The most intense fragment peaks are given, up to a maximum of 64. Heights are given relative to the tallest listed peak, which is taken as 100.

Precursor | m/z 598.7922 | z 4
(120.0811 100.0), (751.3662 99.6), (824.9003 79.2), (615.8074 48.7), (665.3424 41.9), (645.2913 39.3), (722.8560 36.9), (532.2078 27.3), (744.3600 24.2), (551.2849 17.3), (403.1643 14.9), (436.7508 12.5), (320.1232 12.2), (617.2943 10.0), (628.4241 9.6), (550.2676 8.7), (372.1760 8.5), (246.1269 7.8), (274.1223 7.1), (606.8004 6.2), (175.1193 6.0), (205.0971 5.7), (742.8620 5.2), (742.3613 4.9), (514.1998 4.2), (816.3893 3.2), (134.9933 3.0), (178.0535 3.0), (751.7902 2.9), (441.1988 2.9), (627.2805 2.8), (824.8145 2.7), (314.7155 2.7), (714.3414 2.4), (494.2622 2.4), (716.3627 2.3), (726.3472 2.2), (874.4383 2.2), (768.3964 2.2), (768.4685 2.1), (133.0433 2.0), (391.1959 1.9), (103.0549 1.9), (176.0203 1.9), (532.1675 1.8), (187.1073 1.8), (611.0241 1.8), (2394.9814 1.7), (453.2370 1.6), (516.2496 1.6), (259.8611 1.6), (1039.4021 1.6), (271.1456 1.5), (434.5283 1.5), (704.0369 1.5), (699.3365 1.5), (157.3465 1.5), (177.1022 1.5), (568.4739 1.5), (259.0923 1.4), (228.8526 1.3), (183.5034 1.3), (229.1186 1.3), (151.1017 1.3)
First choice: C[Carbamidomethyl]LEELVFGDVENDEDALLRR
Confidence in the match: 99%
Other candidates: -
Mods: carbamidomethylation on C1 | Molecular formula: C101H162N28O37S | Error: +0.9 ppm | Backbone bonds with an ion: 14 of 19 | Source protein: U3 small nucleolar RNA-associated protein 18 homolog (UTP18, Q9Y5J1) | Neutral mass: 2391.140 Da
Fragment ions:
120.0811  imm F
133.0433  a1
175.1193  y1
177.1022  internal FG-CO
205.0971  internal FG
229.1186  internal VE
246.1269  a2
259.0923  internal EE
274.1223  b2
314.7155  y5^2
320.1232  internal FGD
372.1760  internal LEE
403.1643  b3
436.7508  y7^2
494.2622  y8^2
514.1998  b4-H2O
532.2078  b4
550.2676  y14^3
551.2849  y9^2
606.8004  y10-H2O^2
615.8074  y10^2
617.2943  a5
627.2805  b5-H2O
628.4241  y5
645.2913  b5
665.3424  y11^2
714.3414  y12-NH3^2
716.3627  a6
722.8560  y12^2
726.3472  b6-H2O
742.3613  y13-H2O^2
742.8620  y13-H2O^2 iso1
744.3600  b6
751.3662  y13^2
816.3893  y14-NH3^2
824.9003  y14^2
874.4383  y15^2

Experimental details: Sample source (organism): Homo sapiens. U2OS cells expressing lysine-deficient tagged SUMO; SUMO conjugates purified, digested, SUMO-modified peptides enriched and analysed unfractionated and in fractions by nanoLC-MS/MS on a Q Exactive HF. Recorded for this sample: strain: U2OS; material: cells; method: Q Exactive HF; fraction: F2. The digesting enzyme was trypsin. These are HCD spectra.